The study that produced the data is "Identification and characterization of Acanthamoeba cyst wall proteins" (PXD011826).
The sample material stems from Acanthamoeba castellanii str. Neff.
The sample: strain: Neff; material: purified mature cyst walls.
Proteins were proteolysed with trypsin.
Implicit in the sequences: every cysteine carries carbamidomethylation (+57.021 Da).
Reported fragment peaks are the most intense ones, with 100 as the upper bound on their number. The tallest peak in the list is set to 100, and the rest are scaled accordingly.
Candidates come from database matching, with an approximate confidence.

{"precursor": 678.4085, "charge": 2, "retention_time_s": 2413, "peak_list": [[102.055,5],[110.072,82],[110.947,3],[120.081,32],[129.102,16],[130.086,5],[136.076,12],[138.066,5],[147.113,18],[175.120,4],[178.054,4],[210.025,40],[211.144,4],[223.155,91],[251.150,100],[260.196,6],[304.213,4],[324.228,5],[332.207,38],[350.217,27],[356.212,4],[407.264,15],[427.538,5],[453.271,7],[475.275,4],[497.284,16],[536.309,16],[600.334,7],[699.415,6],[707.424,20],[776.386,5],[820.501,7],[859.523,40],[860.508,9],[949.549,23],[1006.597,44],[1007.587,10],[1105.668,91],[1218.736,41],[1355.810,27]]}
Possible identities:
- HLVFPLIEFLK (99%)
Modifications: none
Monoisotopic mass: 1354.8013 Da
Precursor error: +0.8 ppm
Explained intensity: 88%
Source protein: Eukaryotic translation initiation factor 3 subunit E (ACA1_369870, L8GYA3)
Location: 17-27
Neutral mass: 1354.802 Da
Peak identities:
ion	m/z
y(1)	147.11
y(2)	260.20
y(3)	407.26
y(4)	536.31
y(7)	859.52
y(8)	1006.60
y(9)	1105.67
y(10)	1218.74
b(2)	251.15
b(3)	350.22
b(4)	497.28
b(6)	707.42
b(7)	820.50
b(8)	949.55
b(8)++	475.28
y(1)-H2O	129.10
y(1)-NH3	130.09
b(3)-H2O	332.21
a(2)	223.16
prec	1355.81
internal PL	211.14
internal PLI	324.23
internal PLIE	453.27
internal PLIEF	600.33
E immonium	102.06
H immonium	110.07
F immonium	120.08